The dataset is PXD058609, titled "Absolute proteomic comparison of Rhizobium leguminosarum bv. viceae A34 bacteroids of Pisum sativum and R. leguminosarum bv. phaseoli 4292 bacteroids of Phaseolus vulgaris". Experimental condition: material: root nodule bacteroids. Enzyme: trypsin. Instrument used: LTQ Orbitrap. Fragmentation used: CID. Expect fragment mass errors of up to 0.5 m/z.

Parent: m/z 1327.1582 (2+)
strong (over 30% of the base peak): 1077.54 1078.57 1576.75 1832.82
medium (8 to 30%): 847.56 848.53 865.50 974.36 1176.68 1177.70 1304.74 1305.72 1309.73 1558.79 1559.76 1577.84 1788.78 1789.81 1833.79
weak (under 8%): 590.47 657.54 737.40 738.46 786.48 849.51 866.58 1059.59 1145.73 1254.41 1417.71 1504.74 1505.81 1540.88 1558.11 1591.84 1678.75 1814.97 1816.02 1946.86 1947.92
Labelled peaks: 590.47 [y6] | 737.40 [y7 +F] | 865.50 [y8 +Q] | 1077.54 [y10 +PD] | 1176.68 [y11 +V] | 1304.74 [y12 +K] | 1417.71 [y13 +L] | 1504.74 [y14 +S] | 1591.84 [y15 +S] | 1678.75 [y16 +S] | 1832.82 [y18 +PG] | 1946.86 [y19 +N] | 974.36 [y19²⁺] | 1145.73 [y22²⁺ +TIE] | 1576.75 [b15] | 1788.78 [b17 +PD] | 1254.41 [b24²⁺] | 847.56 [y8-H2O] | 848.53 [y8-NH3] | 1059.59 [y10-H2O] | 1814.97 [y18-H2O] | 1558.79 [b15-H2O] | 849.51 [y8-NH3 M+1] | 866.58 [y8 M+1] | 1078.57 [y10 M+1] | 1177.70 [y11 M+1] | 1305.72 [y12 M+1] | 1505.81 [y14 M+1] | 1577.84 [b15 M+1] | 1789.81 [b17 M+1] | 1833.79 [y18 M+1] | 1947.92 [y19 M+1]
Sequences that fit:
1. SFETIENPGSSSLKVPDQFGASVEK - 99%
Mods: none; Mass error: +3.8 ppm; Matched intensity: 90%; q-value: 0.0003; Protein match: Phasin (GGE66_006090, A0A7W9ZYB1); Protein's organism: Rhizobium leguminosarum; Order not shown by the fragments: S1-E3, T4-E6, P8-G9, P16-D17, G20-E24